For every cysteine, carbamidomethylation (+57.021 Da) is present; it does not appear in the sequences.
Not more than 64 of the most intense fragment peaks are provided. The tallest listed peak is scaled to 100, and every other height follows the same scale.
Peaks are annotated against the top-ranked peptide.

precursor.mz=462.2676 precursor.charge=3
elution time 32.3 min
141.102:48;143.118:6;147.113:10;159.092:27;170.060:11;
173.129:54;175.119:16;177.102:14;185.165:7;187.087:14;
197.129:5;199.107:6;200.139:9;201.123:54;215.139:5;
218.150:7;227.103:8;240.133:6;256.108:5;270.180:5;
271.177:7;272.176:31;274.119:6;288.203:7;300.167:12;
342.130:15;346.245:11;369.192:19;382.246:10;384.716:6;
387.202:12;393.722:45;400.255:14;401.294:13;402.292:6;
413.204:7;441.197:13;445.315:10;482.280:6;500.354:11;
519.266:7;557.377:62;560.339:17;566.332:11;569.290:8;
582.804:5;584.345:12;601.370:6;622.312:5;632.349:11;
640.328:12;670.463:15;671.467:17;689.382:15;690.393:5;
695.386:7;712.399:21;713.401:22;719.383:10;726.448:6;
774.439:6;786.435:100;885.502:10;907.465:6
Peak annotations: 147.11 -> y(1), 159.09 -> imm. W, 197.13 -> VP internal, 199.11 -> PE-28 internal, 200.14 -> y(2)-18, 201.12 -> y(2)-17, 218.15 -> y(2), 227.10 -> PE internal, 256.11 -> WS-18 internal, 272.18 -> a(2), 274.12 -> WS internal, 300.17 -> b(2), 342.13 -> PED internal, 346.25 -> y(3), 369.19 -> b(3)-18, 384.72 -> y(7)-18(2+), 387.20 -> b(3), 393.72 -> y(7)(2+), 441.20 -> VPED internal, 445.32 -> y(4), 482.28 -> b(4)-18, 560.34 -> y(5), 569.29 -> PEDVK internal, 640.33 -> PEDVKA internal, 689.38 -> y(6), 786.44 -> y(7), 885.50 -> y(8)
Potential peptides: {"LWSLVPEDVKAK": 0.99}
Formula: C65H105N15O18
Calculated monoisotopic mass: 1383.7762 Da
Precursor mass error: +3.4 ppm
Intensity explained: 49%
Backbone bonds with an ion: 10 of 11
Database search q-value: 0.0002
Observed mass: 1383.781 Da

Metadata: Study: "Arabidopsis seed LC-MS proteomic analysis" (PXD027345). The biological material was derived from Arabidopsis thaliana. Experimental condition: strain: Columbia-0; material: germinating seeds; genotype: wild type; extract: total protein, chloroform/methanol precipitation, tryptic digest. Digestion protease: trypsin. Data were collected with HCD fragmentation on Q Exactive HF.